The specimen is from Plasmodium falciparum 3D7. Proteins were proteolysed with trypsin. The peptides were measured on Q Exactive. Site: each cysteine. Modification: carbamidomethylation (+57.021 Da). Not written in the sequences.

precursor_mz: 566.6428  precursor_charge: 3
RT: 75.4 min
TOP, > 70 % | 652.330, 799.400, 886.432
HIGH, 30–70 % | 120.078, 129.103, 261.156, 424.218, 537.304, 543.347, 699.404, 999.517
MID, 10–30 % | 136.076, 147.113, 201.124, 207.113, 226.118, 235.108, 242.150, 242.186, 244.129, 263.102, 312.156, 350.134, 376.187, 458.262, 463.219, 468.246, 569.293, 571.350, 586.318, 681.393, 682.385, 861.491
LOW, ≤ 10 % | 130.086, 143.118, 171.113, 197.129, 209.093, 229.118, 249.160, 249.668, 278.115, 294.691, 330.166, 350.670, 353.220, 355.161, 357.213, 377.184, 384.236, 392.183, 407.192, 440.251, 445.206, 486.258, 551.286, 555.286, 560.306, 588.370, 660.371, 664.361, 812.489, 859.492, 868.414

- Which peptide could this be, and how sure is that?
  - LKDTLQLSFDLYNK (0.99)

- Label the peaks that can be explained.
  886.432 = y(7); 652.330 = y(5); 799.400 = y(6); 699.404 = b(6); 129.103 = y(1)-H2O; 424.218 = y(3); 537.304 = y(4); 261.156 = y(2); 999.517 = y(8); 543.347 = a(5); 350.134 = int. SFD; 207.113 = int. SF-CO; 571.350 = b(5); 136.076 = immonium Y; 242.150 = int. LQ; 244.129 = y(2)-NH3; 312.156 = int. DTL-H2O; 235.108 = int. SF; 263.102 = int. FD; 242.186 = b(2); 458.262 = b(4); 147.113 = y(1); 463.219 = int. LSFD; 201.124 = int. LS; 376.187 = int. FDL; 681.393 = b(6)-H2O; 682.385 = b(6)-NH3; 229.118 = int. DL; 130.086 = y(1)-NH3; 357.213 = b(3); 392.183 = int. DLY; 555.286 = y(9)-H2O^2+; 812.489 = b(7); 440.251 = b(4)-H2O; 278.115 = int. YN; 330.166 = int. DTL; 868.414 = y(7)-H2O; 407.192 = y(3)-NH3

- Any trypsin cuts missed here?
  1, namely after K2.

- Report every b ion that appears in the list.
  b2, b3, b4, b5, b6 and b7.

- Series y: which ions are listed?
  y1, y2, y3, y4, y5, y6, y7 and y8.

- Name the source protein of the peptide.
  Merozoite surface protein 1 (MSP1, Q8I0U8), residues 1047 to 1060.